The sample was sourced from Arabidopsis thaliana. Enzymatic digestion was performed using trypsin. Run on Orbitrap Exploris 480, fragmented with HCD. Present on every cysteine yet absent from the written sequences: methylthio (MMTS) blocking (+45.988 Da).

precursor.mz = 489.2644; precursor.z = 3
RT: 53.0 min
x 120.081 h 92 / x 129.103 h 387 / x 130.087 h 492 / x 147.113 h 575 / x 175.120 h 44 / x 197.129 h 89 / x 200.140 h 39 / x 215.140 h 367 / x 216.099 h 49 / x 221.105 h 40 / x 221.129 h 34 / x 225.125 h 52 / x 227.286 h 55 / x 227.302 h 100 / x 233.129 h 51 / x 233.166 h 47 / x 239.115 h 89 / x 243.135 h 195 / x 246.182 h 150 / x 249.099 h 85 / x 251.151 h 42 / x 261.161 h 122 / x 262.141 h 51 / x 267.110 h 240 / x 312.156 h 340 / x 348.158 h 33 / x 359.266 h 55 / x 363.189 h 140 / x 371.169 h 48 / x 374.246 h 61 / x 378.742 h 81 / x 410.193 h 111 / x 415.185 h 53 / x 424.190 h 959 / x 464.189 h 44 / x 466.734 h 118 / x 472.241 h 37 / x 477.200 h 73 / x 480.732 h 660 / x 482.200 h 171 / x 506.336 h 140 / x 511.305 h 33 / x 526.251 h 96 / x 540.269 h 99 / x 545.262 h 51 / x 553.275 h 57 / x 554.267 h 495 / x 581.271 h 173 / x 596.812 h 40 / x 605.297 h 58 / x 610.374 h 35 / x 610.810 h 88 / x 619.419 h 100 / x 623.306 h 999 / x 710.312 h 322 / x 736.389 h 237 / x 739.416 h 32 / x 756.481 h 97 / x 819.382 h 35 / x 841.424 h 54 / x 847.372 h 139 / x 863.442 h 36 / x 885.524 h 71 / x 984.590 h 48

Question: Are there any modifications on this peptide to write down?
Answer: None to report.

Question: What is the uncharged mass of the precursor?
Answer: First m/z − 1.00728, then × 3: 1464.771 Da.

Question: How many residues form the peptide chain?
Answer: The peptide has 12 residues.

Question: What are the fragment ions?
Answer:
y1 +K: 147.11
y2 +V: 246.18
y3 +L: 359.27
y4 +F: 506.34
y5 +I: 619.42
y6 +H: 756.48
y6++: 378.74
y7 +E: 885.52
y8 +V: 984.59
b2 +HE: 267.11
b4 +SQ: 482.20
b5 +V: 581.27
b6 +E: 710.31
b7 +H: 847.37
b7++: 424.19
b8++ +I: 480.73
b9++ +F: 554.27
b10++ +L: 610.81
y1-H2O: 129.10
y1-NH3: 130.09
b2-H2O: 249.10
b4-H2O: 464.19
b7-H2O++: 415.19
b9-H2O++: 545.26
a2: 239.12
a5: 553.28
a7: 819.38
SQ internal: 216.10
IF-CO internal: 233.17
HI internal: 251.15
IF internal: 261.16
IFL internal: 374.25
HIFL internal: 511.31
immonium F: 120.08

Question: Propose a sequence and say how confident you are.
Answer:
1. HESQVEHIFLVK (prob. 99%)

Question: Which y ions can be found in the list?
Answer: y1, y2, y3, y4, y5, y6, y7 and y8.

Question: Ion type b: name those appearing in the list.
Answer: b2, b4, b5, b6, b7, b8, b9 and b10.

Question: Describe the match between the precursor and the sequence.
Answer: Error -0.8 ppm vs. calculated m/z 489.2648.

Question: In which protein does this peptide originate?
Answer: Dolichyl-diphosphooligosaccharide--protein glycosyltransferase subunit 2 (RPN2, Q93Z16), residues 489 to 500 (not unique: other genes encoding it, 4).